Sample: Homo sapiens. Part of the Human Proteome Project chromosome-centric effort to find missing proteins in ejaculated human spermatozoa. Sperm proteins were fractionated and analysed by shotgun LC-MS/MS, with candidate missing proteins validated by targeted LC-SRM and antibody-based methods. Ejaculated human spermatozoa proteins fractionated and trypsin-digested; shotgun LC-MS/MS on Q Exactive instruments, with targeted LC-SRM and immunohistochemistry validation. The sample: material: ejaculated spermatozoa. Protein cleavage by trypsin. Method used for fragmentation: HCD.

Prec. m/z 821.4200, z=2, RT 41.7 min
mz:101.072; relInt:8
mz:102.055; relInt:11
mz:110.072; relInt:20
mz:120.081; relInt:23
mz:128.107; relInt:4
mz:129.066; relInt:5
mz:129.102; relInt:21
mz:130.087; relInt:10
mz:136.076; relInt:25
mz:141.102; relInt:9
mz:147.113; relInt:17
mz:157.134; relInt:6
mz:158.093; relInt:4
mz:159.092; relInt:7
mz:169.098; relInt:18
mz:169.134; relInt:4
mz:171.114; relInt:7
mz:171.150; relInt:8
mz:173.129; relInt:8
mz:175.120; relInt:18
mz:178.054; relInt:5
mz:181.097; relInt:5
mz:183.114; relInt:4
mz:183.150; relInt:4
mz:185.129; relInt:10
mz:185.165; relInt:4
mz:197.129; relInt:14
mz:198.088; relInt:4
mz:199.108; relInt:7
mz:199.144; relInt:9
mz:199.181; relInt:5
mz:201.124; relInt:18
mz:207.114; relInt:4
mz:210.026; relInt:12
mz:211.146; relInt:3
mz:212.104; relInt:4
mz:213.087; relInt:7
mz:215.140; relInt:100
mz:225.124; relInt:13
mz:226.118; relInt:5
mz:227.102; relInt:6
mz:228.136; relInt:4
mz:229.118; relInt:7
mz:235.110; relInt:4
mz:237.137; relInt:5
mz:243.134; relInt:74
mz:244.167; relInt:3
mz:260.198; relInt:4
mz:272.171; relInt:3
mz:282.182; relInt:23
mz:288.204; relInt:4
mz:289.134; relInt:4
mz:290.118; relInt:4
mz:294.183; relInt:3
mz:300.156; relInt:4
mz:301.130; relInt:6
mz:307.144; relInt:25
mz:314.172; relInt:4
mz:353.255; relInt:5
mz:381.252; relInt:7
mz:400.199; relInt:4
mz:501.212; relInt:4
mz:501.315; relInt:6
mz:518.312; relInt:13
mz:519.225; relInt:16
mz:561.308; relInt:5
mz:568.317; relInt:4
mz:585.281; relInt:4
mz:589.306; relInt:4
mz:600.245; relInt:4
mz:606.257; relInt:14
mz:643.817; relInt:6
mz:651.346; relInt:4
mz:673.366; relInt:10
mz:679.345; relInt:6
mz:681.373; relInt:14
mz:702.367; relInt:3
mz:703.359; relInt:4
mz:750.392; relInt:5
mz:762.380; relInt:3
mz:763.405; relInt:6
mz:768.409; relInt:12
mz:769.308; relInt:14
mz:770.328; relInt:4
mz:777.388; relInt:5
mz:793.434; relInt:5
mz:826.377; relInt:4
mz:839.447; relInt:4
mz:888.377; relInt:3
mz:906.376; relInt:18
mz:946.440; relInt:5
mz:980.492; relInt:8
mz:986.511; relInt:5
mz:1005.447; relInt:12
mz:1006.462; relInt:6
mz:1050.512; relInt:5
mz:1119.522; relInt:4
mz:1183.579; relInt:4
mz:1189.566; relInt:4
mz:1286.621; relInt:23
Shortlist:
- [Acetyl]-SIIPAIVHYSPDC[Carbamidomethyl]K	very high
PTMs: acetylation on the N-terminus and carbamidomethylation on C13
Chemical formula: C74H116N18O22S
Precursor mass error: +1.4 ppm
Bonds covered: 9 of 13
Protein: L-lactate dehydrogenase C chain (LDHC, P07864)
Position in protein: 119-132
Protein's organism: Homo sapiens
Measured neutral mass: 1640.825 Da
Order not fixed by the main ion series: S1-I2, A5-I6, H8-Y9, P11-D12
Peak annotations:
147.113 → y1
307.144 → y2
519.225 → y4
606.257 → y5
906.376 → y7
1005.447 → y8
1189.566 → y10
1286.621 → y11
643.817 → y11^2
243.134 → b2
129.102 → y1-H2O
130.087 → y1-NH3
289.134 → y2-H2O
290.118 → y2-NH3
501.212 → y4-H2O
888.377 → y7-H2O
225.124 → b2-H2O
102.055 → a1
215.140 → a2
141.102 → internal PA-CO
157.134 → internal AI-CO
169.098 → internal PA
183.150 → internal IP-CO
185.129 → internal AI
211.146 → internal IP
213.087 → internal PD
237.137 → internal VH
282.182 → internal IPA
301.130 → internal HY
381.252 → internal PAIV
400.199 → internal VHY
518.312 → internal PAIVH
681.373 → internal PAIVHY
110.072 → immonium H
136.076 → immonium Y